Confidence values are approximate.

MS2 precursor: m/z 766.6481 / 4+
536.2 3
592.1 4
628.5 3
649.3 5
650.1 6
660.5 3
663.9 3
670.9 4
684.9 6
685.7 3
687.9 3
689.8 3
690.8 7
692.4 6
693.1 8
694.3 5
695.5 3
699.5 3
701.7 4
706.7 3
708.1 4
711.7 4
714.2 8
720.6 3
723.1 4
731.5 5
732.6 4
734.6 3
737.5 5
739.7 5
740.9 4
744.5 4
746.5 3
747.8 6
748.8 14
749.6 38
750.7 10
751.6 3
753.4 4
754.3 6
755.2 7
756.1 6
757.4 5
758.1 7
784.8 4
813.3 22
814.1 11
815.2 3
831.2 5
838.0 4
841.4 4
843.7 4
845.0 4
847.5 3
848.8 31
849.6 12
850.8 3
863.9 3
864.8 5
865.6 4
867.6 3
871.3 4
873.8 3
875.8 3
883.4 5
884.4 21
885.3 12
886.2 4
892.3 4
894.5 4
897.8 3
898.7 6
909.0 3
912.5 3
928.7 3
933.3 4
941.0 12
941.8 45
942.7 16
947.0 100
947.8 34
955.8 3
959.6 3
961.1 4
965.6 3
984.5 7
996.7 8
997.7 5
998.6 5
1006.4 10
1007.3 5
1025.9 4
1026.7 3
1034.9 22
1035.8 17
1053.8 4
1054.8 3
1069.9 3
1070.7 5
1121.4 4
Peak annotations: [(748.8, "y13 2+"), (848.8, "y15 2+"), (884.4, "y16 2+"), (941.8, "y17 2+"), (947.0, "b18-H2O 2+ or y26 3+"), (996.7, "b9"), (997.7, "b9 M+1"), (1006.4, "y18 2+"), (1034.9, "y19 2+")]
Putative peptide: LIFVHVDTAGEDAAQITEYFGITAEKPK
Conf.: very high
Calculated monoisotopic mass: 3062.5601 Da | Error: +1.1 ppm | Intensity explained: 33% | Bond coverage: 6 of 27 | Order not fixed by the main ion series: L1-A9, A14-Q15, I16-K28

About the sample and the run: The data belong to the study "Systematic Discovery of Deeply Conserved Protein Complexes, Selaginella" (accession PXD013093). This one is from Selaginella moellendorffii. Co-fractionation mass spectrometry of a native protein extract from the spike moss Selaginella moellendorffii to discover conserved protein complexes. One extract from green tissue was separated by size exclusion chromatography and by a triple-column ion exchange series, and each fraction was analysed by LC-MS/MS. Experimental condition: run type: fraction series; material: green tissue; extract: native protein extract, size exclusion chromatography; fraction: SEC fraction 23. Proteins were digested with trypsin. The instrument in this experiment was Orbitrap Fusion Lumos. MS2 resolution: low (0.5 m/z tolerance).